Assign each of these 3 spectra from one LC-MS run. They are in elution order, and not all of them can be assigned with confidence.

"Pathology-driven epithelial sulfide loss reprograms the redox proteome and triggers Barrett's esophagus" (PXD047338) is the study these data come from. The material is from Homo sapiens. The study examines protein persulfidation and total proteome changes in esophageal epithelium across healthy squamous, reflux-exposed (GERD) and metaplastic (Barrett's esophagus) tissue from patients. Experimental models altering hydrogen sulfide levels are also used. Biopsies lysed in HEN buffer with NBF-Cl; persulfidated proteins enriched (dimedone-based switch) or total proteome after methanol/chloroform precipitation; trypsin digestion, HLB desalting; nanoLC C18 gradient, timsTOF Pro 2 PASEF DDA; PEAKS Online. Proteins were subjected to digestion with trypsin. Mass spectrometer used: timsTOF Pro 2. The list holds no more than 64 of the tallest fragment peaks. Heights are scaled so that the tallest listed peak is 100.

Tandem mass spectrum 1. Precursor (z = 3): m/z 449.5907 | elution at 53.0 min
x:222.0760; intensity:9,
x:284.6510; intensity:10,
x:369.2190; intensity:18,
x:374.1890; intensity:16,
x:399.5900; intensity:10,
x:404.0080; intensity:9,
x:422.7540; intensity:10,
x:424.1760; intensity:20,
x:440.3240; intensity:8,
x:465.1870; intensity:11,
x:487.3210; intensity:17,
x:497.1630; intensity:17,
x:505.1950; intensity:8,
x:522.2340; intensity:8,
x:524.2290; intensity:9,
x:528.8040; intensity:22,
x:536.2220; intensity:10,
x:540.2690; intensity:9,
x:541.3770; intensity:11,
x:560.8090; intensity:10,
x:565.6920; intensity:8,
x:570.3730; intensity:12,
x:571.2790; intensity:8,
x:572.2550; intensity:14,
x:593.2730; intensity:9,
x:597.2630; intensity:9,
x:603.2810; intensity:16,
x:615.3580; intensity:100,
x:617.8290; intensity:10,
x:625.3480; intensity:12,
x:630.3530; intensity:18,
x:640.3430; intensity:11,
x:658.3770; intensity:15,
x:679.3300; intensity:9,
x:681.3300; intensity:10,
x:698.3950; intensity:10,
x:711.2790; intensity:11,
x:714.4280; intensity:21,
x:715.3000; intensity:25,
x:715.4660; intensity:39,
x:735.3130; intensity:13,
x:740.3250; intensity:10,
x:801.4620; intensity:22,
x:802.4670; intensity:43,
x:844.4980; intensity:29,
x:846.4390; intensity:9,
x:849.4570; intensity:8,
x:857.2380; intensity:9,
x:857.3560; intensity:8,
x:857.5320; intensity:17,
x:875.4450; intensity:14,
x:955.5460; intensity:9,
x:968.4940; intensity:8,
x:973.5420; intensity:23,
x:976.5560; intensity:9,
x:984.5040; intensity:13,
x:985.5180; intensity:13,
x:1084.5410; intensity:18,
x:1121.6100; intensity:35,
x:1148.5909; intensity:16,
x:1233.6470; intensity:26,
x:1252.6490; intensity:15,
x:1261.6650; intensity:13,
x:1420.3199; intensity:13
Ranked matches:
  IIM[+15.9949]EEVVKLEK - 0.90
Theoretical neutral mass: 1345.7527 Da
Matched intensity: 13%
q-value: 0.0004
Protein match: Envoplakin (EVPL, Q92817)
Position in protein: 1460-1470
Assigned peaks:
x:222.0760; intensity:9; label:?,
x:284.6510; intensity:10; label:?,
x:369.2190; intensity:18; label:?,
x:374.1890; intensity:16; label:?,
x:399.5900; intensity:10; label:?,
x:404.0080; intensity:9; label:?,
x:422.7540; intensity:10; label:y7++,
x:424.1760; intensity:20; label:?,
x:440.3240; intensity:8; label:?,
x:465.1870; intensity:11; label:?,
x:487.3210; intensity:17; label:?,
x:497.1630; intensity:17; label:?,
x:505.1950; intensity:8; label:?,
x:522.2340; intensity:8; label:?,
x:524.2290; intensity:9; label:?,
x:528.8040; intensity:22; label:?,
x:536.2220; intensity:10; label:?,
x:540.2690; intensity:9; label:?,
x:541.3770; intensity:11; label:?,
x:560.8090; intensity:10; label:?,
x:565.6920; intensity:8; label:?,
x:570.3730; intensity:12; label:?,
x:571.2790; intensity:8; label:?,
x:572.2550; intensity:14; label:?,
x:593.2730; intensity:9; label:?,
x:597.2630; intensity:9; label:?,
x:603.2810; intensity:16; label:?,
x:615.3580; intensity:100; label:?,
x:617.8290; intensity:10; label:?,
x:625.3480; intensity:12; label:?,
x:630.3530; intensity:18; label:?,
x:640.3430; intensity:11; label:?,
x:658.3770; intensity:15; label:?,
x:679.3300; intensity:9; label:?,
x:681.3300; intensity:10; label:?,
x:698.3950; intensity:10; label:?,
x:711.2790; intensity:11; label:?,
x:714.4280; intensity:21; label:?,
x:715.3000; intensity:25; label:?,
x:715.4660; intensity:39; label:y6+,
x:735.3130; intensity:13; label:?,
x:740.3250; intensity:10; label:?,
x:801.4620; intensity:22; label:?,
x:802.4670; intensity:43; label:?,
x:844.4980; intensity:29; label:y7+,
x:846.4390; intensity:9; label:?,
x:849.4570; intensity:8; label:?,
x:857.2380; intensity:9; label:?,
x:857.3560; intensity:8; label:?,
x:857.5320; intensity:17; label:?,
x:875.4450; intensity:14; label:?,
x:955.5460; intensity:9; label:y8-H2O+,
x:968.4940; intensity:8; label:?,
x:973.5420; intensity:23; label:y8+,
x:976.5560; intensity:9; label:?,
x:984.5040; intensity:13; label:?,
x:985.5180; intensity:13; label:?,
x:1084.5410; intensity:18; label:?,
x:1121.6100; intensity:35; label:?,
x:1148.5909; intensity:16; label:?,
x:1233.6470; intensity:26; label:y10+,
x:1252.6490; intensity:15; label:?,
x:1261.6650; intensity:13; label:?,
x:1420.3199; intensity:13; label:?

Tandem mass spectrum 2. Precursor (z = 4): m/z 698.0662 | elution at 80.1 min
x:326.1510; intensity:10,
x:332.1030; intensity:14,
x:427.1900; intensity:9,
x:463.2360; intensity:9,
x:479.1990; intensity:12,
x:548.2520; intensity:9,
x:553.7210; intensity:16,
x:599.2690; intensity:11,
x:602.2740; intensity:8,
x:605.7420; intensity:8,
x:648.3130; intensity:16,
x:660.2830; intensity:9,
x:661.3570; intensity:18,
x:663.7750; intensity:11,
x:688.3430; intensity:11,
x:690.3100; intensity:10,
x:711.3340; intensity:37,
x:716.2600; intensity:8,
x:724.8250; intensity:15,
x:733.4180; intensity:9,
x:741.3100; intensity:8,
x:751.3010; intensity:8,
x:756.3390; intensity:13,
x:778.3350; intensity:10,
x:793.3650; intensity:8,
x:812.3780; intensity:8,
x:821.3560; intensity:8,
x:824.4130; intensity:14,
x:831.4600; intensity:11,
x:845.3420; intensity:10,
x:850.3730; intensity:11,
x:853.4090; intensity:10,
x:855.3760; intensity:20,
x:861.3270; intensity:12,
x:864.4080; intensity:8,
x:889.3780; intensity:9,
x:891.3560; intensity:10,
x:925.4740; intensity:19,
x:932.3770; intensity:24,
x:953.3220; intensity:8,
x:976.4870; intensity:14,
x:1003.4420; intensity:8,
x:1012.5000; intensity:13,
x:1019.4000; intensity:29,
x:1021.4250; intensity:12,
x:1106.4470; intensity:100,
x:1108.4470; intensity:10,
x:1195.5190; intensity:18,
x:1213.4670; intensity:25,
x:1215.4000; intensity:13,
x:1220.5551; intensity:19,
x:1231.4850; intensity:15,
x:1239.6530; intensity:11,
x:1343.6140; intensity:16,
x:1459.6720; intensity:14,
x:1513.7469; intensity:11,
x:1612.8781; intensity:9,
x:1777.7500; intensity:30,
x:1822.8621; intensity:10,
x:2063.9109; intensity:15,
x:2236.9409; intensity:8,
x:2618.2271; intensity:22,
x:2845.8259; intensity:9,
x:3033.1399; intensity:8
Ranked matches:
  YWQHYHQAMAWM[+15.9949]QSHHNAYRK - 0.30
  YWQHYHQAM[+15.9949]AWMQSHHNAYRK - 0.25
Localization is not certain.
Assigned peaks (top candidate):
x:326.1510; intensity:10; label:?,
x:332.1030; intensity:14; label:?,
x:427.1900; intensity:9; label:?,
x:463.2360; intensity:9; label:y7++,
x:479.1990; intensity:12; label:?,
x:548.2520; intensity:9; label:?,
x:553.7210; intensity:16; label:?,
x:599.2690; intensity:11; label:?,
x:602.2740; intensity:8; label:?,
x:605.7420; intensity:8; label:?,
x:648.3130; intensity:16; label:?,
x:660.2830; intensity:9; label:?,
x:661.3570; intensity:18; label:?,
x:663.7750; intensity:11; label:?,
x:688.3430; intensity:11; label:?,
x:690.3100; intensity:10; label:?,
x:711.3340; intensity:37; label:?,
x:716.2600; intensity:8; label:?,
x:724.8250; intensity:15; label:?,
x:733.4180; intensity:9; label:?,
x:741.3100; intensity:8; label:?,
x:751.3010; intensity:8; label:?,
x:756.3390; intensity:13; label:?,
x:778.3350; intensity:10; label:b5+,
x:793.3650; intensity:8; label:?,
x:812.3780; intensity:8; label:?,
x:821.3560; intensity:8; label:?,
x:824.4130; intensity:14; label:?,
x:831.4600; intensity:11; label:?,
x:845.3420; intensity:10; label:?,
x:850.3730; intensity:11; label:?,
x:853.4090; intensity:10; label:?,
x:855.3760; intensity:20; label:?,
x:861.3270; intensity:12; label:?,
x:864.4080; intensity:8; label:?,
x:889.3780; intensity:9; label:b13++,
x:891.3560; intensity:10; label:?,
x:925.4740; intensity:19; label:y7+,
x:932.3770; intensity:24; label:?,
x:953.3220; intensity:8; label:?,
x:976.4870; intensity:14; label:?,
x:1003.4420; intensity:8; label:?,
x:1012.5000; intensity:13; label:y8+,
x:1019.4000; intensity:29; label:?,
x:1021.4250; intensity:12; label:?,
x:1106.4470; intensity:100; label:?,
x:1108.4470; intensity:10; label:?,
x:1195.5190; intensity:18; label:?,
x:1213.4670; intensity:25; label:?,
x:1215.4000; intensity:13; label:?,
x:1220.5551; intensity:19; label:y19++,
x:1231.4850; intensity:15; label:?,
x:1239.6530; intensity:11; label:?,
x:1343.6140; intensity:16; label:?,
x:1459.6720; intensity:14; label:?,
x:1513.7469; intensity:11; label:?,
x:1612.8781; intensity:9; label:?,
x:1777.7500; intensity:30; label:b13+,
x:1822.8621; intensity:10; label:?,
x:2063.9109; intensity:15; label:?,
x:2236.9409; intensity:8; label:?,
x:2618.2271; intensity:22; label:?,
x:2845.8259; intensity:9; label:?,
x:3033.1399; intensity:8; label:?

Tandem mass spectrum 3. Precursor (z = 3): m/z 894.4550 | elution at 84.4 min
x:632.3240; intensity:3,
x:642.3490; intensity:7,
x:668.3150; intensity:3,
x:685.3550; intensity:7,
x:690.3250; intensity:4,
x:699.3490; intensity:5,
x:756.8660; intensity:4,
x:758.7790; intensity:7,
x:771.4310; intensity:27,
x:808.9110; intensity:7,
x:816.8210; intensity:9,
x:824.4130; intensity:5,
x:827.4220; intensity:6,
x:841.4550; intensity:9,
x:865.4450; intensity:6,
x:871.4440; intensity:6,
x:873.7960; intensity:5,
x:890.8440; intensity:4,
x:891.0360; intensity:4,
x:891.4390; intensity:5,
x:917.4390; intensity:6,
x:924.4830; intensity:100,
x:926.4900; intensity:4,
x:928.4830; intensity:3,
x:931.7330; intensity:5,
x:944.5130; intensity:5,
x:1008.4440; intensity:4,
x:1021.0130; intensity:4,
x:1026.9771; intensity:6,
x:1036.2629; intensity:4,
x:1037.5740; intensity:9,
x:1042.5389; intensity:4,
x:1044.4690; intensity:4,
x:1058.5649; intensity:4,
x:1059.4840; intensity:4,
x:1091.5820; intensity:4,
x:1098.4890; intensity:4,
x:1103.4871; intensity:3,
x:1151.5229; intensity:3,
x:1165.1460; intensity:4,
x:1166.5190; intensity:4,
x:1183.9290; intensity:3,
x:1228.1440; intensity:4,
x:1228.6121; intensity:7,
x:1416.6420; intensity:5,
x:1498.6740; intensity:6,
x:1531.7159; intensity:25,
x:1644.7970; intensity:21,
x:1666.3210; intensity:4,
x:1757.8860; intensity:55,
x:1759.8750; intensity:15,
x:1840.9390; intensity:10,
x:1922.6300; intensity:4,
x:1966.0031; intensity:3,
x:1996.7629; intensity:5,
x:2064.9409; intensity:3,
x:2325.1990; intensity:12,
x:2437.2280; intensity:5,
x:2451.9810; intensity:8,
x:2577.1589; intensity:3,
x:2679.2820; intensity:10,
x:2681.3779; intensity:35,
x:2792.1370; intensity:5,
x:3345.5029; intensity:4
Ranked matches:
  VQQELSRPGM[+15.9949]LEM[+15.9949]LLPGQPEAVAR - 0.90
Theoretical neutral mass: 2680.3677 Da
Matched intensity: 52%
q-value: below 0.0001
Protein match: Glutathione synthetase (GSS, P48637)
Position in protein: 307-330
Assigned peaks:
x:632.3240; intensity:3; label:?,
x:642.3490; intensity:7; label:y6+,
x:668.3150; intensity:3; label:b6-NH3+,
x:685.3550; intensity:7; label:b6+,
x:690.3250; intensity:4; label:?,
x:699.3490; intensity:5; label:?,
x:756.8660; intensity:4; label:?,
x:758.7790; intensity:7; label:?,
x:771.4310; intensity:27; label:?,
x:808.9110; intensity:7; label:?,
x:816.8210; intensity:9; label:?,
x:824.4130; intensity:5; label:b7-NH3+,
x:827.4220; intensity:6; label:y8+,
x:841.4550; intensity:9; label:b7+,
x:865.4450; intensity:6; label:?,
x:871.4440; intensity:6; label:?,
x:873.7960; intensity:5; label:?,
x:890.8440; intensity:4; label:?,
x:891.0360; intensity:4; label:?,
x:891.4390; intensity:5; label:?,
x:917.4390; intensity:6; label:?,
x:924.4830; intensity:100; label:y9+,
x:926.4900; intensity:4; label:?,
x:928.4830; intensity:3; label:?,
x:931.7330; intensity:5; label:?,
x:944.5130; intensity:5; label:?,
x:1008.4440; intensity:4; label:?,
x:1021.0130; intensity:4; label:?,
x:1026.9771; intensity:6; label:?,
x:1036.2629; intensity:4; label:?,
x:1037.5740; intensity:9; label:y10+,
x:1042.5389; intensity:4; label:y19++,
x:1044.4690; intensity:4; label:?,
x:1058.5649; intensity:4; label:?,
x:1059.4840; intensity:4; label:?,
x:1091.5820; intensity:4; label:?,
x:1098.4890; intensity:4; label:?,
x:1103.4871; intensity:3; label:?,
x:1151.5229; intensity:3; label:?,
x:1165.1460; intensity:4; label:?,
x:1166.5190; intensity:4; label:?,
x:1183.9290; intensity:3; label:?,
x:1228.1440; intensity:4; label:?,
x:1228.6121; intensity:7; label:?,
x:1416.6420; intensity:5; label:?,
x:1498.6740; intensity:6; label:?,
x:1531.7159; intensity:25; label:b13+,
x:1644.7970; intensity:21; label:b14+,
x:1666.3210; intensity:4; label:?,
x:1757.8860; intensity:55; label:b15+,
x:1759.8750; intensity:15; label:?,
x:1840.9390; intensity:10; label:y17+,
x:1922.6300; intensity:4; label:?,
x:1966.0031; intensity:3; label:?,
x:1996.7629; intensity:5; label:?,
x:2064.9409; intensity:3; label:?,
x:2325.1990; intensity:12; label:?,
x:2437.2280; intensity:5; label:y22-NH3+,
x:2451.9810; intensity:8; label:?,
x:2577.1589; intensity:3; label:?,
x:2679.2820; intensity:10; label:?,
x:2681.3779; intensity:35; label:precursor+,
x:2792.1370; intensity:5; label:?,
x:3345.5029; intensity:4; label:?